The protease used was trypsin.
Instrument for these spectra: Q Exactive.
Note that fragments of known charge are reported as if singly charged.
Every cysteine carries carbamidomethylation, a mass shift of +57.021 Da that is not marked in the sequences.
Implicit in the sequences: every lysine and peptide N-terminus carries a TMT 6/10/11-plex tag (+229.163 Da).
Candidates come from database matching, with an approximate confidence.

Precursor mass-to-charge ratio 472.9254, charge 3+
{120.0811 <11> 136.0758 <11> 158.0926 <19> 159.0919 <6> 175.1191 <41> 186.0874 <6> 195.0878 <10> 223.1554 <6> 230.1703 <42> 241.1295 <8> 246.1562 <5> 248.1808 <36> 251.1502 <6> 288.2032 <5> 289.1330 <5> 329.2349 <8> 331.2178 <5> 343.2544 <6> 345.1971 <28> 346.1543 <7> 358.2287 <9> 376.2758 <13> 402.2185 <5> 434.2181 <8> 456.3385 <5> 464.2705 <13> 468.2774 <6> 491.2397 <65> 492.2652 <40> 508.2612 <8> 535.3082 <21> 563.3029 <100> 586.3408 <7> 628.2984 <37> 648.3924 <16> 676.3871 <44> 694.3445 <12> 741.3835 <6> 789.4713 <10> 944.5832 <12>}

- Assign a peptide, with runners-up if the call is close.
  DFALLHGAGMR (99%)

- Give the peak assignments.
  b3 at 563.30, y5 at 491.24, b4 at 676.39, intact tag at 230.17, y1 at 175.12, b2 at 492.27, y6 at 628.30, b1 at 345.20, a3 at 535.31, y1-NH3 at 158.09, a4 at 648.39, a2 at 464.27, Imm-F at 120.08, b5 at 789.47, HG internal at 195.09, y4 at 434.22, y3-NH3 at 346.15, GAG internal at 186.09, LH-CO internal at 223.16, LH internal at 251.15, y7 at 741.38, y2-NH3 at 289.13

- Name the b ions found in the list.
  b1, b2, b3, b4 and b5.

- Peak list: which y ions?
  y1, y4, y5, y6 and y7.